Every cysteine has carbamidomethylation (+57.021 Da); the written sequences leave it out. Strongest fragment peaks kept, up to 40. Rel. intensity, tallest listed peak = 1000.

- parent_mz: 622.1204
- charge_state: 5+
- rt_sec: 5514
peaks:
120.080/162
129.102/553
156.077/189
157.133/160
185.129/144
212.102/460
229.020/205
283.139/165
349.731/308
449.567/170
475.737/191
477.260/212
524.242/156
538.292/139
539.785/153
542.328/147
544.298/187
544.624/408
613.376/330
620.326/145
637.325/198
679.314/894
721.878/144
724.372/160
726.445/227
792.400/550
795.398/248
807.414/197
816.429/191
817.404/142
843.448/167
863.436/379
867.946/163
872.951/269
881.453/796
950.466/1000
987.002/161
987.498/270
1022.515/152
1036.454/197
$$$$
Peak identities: y1 +H (156.077); y4 +LHA (477.260); y6 +SD (679.314); y7 +L (792.400); y8 +A (863.436); y9 +S (950.466); y9^2 (475.737); b2^2 +KK (129.102); b5 +VAD (542.328); b6 +A (613.376); b7 +L (726.445); b16^3 (544.298); b17^2 +M (881.453); b18^3 +P (620.326); b19^2 +N (987.002); b20^2 +A (1022.515); b16-NH3^2 (807.414); b17-NH3^2 (872.951); int. AL-CO (157.133); int. AL (185.129); int. PN (212.102); int. PNA (283.139); b19^2 iso1 (987.498)
Best hit: KKVADALTNAVAHVD[Dehydrated]DMPNALSALSDLHAH (prob. 30%); or KKVADALTNAVAHVDD[Dehydrated]MPNALSALSDLHAH (prob. 30%); or KKVADALT[Dehydrated]NAVAHVDDMPNALSALSDLHAH (prob. 20%); or something unlisted (prob. 20%)
Localization is not certain.
Protein's organism: Homo sapiens | Neutral mass: 3105.566 Da

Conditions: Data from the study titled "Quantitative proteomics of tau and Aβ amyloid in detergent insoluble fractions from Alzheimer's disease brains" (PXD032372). The sample analysed here came from Homo sapiens. Sarkosyl-insoluble pellets from frontal cortex of Alzheimer's disease brains were analysed by quantitative proteomics to measure amyloid-beta and tau peptides and their modifications. All runs are from AD brains; there is no control group. The digestion used Lys-N. These are HCD spectra acquired on Orbitrap Eclipse.